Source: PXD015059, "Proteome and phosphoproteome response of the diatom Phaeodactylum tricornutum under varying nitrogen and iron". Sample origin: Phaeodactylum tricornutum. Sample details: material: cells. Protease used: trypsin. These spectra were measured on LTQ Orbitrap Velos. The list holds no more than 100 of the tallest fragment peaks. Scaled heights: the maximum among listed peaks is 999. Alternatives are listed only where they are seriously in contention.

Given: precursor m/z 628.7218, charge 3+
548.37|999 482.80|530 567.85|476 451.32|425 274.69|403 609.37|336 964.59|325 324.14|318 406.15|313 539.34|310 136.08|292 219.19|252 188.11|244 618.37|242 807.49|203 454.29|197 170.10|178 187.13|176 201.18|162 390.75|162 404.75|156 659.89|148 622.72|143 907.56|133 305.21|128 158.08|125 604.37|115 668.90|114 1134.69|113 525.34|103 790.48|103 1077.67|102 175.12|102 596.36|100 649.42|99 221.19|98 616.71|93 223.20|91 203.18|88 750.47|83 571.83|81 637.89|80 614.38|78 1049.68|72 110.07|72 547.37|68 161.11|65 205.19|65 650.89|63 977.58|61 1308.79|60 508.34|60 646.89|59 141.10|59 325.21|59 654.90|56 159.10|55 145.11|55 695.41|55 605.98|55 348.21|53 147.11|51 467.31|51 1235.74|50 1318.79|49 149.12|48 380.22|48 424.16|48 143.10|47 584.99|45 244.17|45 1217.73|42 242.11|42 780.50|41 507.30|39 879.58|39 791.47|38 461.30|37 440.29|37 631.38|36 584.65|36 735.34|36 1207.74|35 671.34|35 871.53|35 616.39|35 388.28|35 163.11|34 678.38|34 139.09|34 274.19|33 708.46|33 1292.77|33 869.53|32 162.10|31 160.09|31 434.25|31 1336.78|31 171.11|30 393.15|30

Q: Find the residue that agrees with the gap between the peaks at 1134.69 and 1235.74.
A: Here the gap is 101.05, a match for threonine (T) with its residue mass of 101.05.

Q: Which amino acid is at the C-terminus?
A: K, that is, lysine.

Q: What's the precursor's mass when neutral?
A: It is 1883.144 Da, since (m/z − 1.00728) × 3 gives that value.

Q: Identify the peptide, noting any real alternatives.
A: [iTRAQ8plex]-RYAIVGLGTTPK[iTRAQ8plex], high

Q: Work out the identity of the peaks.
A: 451.32 y1, 548.37 y2, 274.69 y2++, 649.42 y3, 325.21 y3++, 750.47 y4, 807.49 y5, 977.58 y7, 695.41 b3, 348.21 b3++, 404.75 b4++, 907.56 b5, 454.29 b5++, 964.59 b6, 482.80 b6++, 1077.67 b7, 539.34 b7++, 1134.69 b8, 567.85 b8++, 1235.74 b9, 618.37 b9++, 1336.78 b10, 668.90 b10++, 678.38 b3-NH3, 790.48 b4-H2O, 791.47 b4-NH3, 1217.73 b9-H2O, 609.37 b9-H2O++, 1318.79 b10-H2O, 659.89 b10-H2O++, 1049.68 a7, 1207.74 a9, 1308.79 a10, 622.72 precursor-H2O+++, 171.11 int. GL, 136.08 immonium Y, 305.21 cleaved tag

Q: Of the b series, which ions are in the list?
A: b3, b4, b5, b6, b7, b8, b9 and b10.

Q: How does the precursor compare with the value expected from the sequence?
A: The theoretical m/z is 628.7224, which gives an error of -1.0 ppm.

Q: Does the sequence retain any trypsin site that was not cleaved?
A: 1 altogether: after R1.

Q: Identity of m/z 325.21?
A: The identity of the m/z 325.21 peak is y3++: the last 3 residues (TPK), charge 2+.